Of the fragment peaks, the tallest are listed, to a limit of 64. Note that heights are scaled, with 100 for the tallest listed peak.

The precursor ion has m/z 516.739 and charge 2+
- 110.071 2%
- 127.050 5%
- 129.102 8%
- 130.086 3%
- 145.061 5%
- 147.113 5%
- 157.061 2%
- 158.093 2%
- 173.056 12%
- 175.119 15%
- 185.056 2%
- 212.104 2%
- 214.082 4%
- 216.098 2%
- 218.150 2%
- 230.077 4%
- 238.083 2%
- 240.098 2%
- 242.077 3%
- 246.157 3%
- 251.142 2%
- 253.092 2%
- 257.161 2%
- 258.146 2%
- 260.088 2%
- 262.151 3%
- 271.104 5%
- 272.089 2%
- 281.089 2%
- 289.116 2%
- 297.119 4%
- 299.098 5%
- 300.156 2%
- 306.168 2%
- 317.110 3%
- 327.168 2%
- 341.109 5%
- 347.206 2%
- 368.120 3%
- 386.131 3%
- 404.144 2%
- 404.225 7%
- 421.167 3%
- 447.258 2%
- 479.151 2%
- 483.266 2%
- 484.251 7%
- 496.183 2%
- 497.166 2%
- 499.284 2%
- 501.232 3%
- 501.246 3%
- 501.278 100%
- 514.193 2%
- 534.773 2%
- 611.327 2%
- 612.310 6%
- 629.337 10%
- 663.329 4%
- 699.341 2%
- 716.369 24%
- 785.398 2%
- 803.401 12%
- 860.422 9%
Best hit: GN(+0.98)GSSQPGTAR 99%
Theoretical neutral mass: 1031.4632 Da
Backbone bonds with an ion: 9 of 10
Protein's organism: Homo sapiens
Measured neutral mass: 1031.463 Da
Order taken from the database: G1-N2
Ions assigned: 501.278 (y5+) | 716.369 (y7+) | 175.119 (y1+) | 173.056 (b2+) | 803.401 (y8+) | 629.337 (y6+) | 860.422 (y9+) | 404.225 (y4+) | 484.251 (y5-NH3+) | 612.310 (y6-NH3+) | 145.061 (a2+) | 299.098 (b4-H2O+) | 230.077 (b3+) | 246.157 (y2+) | 386.131 (b5-H2O+) | 317.110 (b4+) | 242.077 (int N(+0.98)GS-H2O) | 251.142 (y5++) | 216.098 (int SQ) | 699.341 (y7-NH3+) | 611.327 (y6-H2O+) | 260.088 (int N(+0.98)GS) | 483.266 (y5-H2O+) | 327.168 (int PGTA) | 158.093 (y1-NH3+) | 347.206 (y3+) | 306.168 (y6-H2O++) | 514.193 (b6-H2O+) | 404.144 (b5+) | 289.116 (a4+)

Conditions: Sample origin: Homo sapiens. Digestion protease: trypsin. The experiment used HCD for fragmentation.